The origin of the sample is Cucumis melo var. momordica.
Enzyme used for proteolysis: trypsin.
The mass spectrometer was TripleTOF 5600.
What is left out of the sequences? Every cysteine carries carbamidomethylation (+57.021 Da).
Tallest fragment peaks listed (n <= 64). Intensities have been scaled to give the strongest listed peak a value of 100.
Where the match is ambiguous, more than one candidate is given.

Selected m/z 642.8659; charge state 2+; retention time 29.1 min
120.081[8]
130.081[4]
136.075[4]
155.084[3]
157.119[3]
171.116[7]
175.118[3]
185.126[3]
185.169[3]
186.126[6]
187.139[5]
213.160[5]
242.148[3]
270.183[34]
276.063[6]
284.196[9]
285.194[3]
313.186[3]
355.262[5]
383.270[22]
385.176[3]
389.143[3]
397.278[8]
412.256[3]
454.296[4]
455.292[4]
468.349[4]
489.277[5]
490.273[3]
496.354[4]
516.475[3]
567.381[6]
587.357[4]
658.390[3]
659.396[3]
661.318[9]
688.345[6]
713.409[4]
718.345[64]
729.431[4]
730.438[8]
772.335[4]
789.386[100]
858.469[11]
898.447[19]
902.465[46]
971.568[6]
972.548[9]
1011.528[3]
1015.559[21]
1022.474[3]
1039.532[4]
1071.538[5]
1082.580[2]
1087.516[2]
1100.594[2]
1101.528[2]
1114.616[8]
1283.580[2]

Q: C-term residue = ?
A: R, that is, arginine.

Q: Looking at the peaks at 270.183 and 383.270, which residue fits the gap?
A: With a residue mass of 113.084, leucine or isoleucine (L/I) matches the gap of 113.087.

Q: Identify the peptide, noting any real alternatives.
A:
1. AVVLIAGGDSNIR (confidence 0.99)

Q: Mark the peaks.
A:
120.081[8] ?
130.081[4] ?
136.075[4] ?
155.084[3] ?
157.119[3] ?
171.116[7] b2
175.118[3] y1
185.126[3] ?
185.169[3] ?
186.126[6] ?
187.139[5] ?
213.160[5] int. VL
242.148[3] int. IAG
270.183[34] b3
276.063[6] ?
284.196[9] ?
285.194[3] ?
313.186[3] ?
355.262[5] ?
383.270[22] b4
385.176[3] ?
389.143[3] ?
397.278[8] int. VLIA
412.256[3] ?
454.296[4] ?
455.292[4] ?
468.349[4] ?
489.277[5] y4
490.273[3] ?
496.354[4] b5
516.475[3] ?
567.381[6] b6
587.357[4] ?
658.390[3] ?
659.396[3] ?
661.318[9] y6
688.345[6] ?
713.409[4] ?
718.345[64] y7
729.431[4] ?
730.438[8] ?
772.335[4] ?
789.386[100] y8
858.469[11] ?
898.447[19] ?
902.465[46] y9
971.568[6] ?
972.548[9] ?
1011.528[3] ?
1015.559[21] y10
1022.474[3] ?
1039.532[4] ?
1071.538[5] ?
1082.580[2] ?
1087.516[2] ?
1100.594[2] ?
1101.528[2] ?
1114.616[8] y11
1283.580[2] ?